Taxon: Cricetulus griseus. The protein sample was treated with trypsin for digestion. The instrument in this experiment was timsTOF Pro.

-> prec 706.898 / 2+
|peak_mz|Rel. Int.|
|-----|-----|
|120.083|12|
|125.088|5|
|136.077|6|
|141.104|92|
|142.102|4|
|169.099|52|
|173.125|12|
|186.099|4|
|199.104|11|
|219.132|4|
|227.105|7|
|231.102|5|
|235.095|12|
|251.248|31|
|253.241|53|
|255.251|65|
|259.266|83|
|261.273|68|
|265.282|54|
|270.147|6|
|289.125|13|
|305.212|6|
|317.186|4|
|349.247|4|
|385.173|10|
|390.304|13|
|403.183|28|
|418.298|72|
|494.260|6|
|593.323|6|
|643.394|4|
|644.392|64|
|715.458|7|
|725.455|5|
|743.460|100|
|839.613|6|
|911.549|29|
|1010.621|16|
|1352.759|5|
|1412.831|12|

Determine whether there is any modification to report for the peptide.
Yes, the following: a TMTpro tag on the N-terminus.

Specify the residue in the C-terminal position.
D = aspartate.

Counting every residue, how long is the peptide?
11 residues long.

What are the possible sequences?
(tmtpro)-IPEVPAVPATD (99%)

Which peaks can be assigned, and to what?
y2 (235.10), internal PAT (270.15), tag ion (305.21), y4-H2O (385.17), a1 (390.30), y4 (403.18), b1 (418.30), internal PEVPA (494.26), b3 (644.39), b4-H2O (725.46), b4 (743.46), b6 (911.55), b7 (1010.62)

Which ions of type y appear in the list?
y2 and y4.